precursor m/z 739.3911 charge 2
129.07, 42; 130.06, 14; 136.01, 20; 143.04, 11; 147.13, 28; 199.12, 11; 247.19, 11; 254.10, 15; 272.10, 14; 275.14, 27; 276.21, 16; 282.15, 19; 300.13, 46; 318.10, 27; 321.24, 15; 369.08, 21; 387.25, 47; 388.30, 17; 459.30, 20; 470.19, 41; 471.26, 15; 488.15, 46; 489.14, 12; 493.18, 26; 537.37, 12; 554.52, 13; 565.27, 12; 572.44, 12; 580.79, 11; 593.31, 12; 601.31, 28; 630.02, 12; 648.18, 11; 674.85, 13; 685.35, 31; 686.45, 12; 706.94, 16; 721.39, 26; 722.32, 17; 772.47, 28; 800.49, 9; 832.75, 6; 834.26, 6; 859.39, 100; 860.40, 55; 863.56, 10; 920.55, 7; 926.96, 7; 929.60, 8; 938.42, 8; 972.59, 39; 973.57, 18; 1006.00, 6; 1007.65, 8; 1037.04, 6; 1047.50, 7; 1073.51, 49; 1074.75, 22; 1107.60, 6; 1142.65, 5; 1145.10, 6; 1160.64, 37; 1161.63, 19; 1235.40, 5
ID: [Acetyl]-SSTSTISSPEAIKK - confident
Mods: acetylation on the N-terminus
Error: +0.3 ppm
Matched intensity: 58%
Bonds covered: 11 of 13
Precursor neutral mass: 1476.768 Da
Order taken from the database: S2-T3, P9-E10
Fragment matches: 147.13 = y1, 275.14 = y2, 388.30 = y3, 459.30 = y4, 685.35 = y6, 772.47 = y7, 859.39 = y8, 972.59 = y9, 1073.51 = y10, 537.37 = y10++, 1160.64 = y11, 580.79 = y11++, 674.85 = y13++, 318.10 = b3, 129.07 = y1-H2O, 1142.65 = y11-H2O, 199.12 = b2-H2O, 300.13 = b3-H2O, 488.15 = b5-H2O, 601.31 = b6-H2O, 489.14 = b5-H2O isotope, 686.45 = y6 isotope, 860.40 = y8 isotope, 973.57 = y9 isotope, 1161.63 = y11 isotope

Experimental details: The biological source of the sample is Xenopus laevis. Sample conditions: material: egg extract; extract: biotinylated H3.3 N-terminal tail peptide pull-down, streptavidin beads. The digesting enzyme was trypsin. MS instrument: Orbitrap Fusion | fragmentation: HCD. Fragment masses are of low resolution, good to about 0.5 m/z.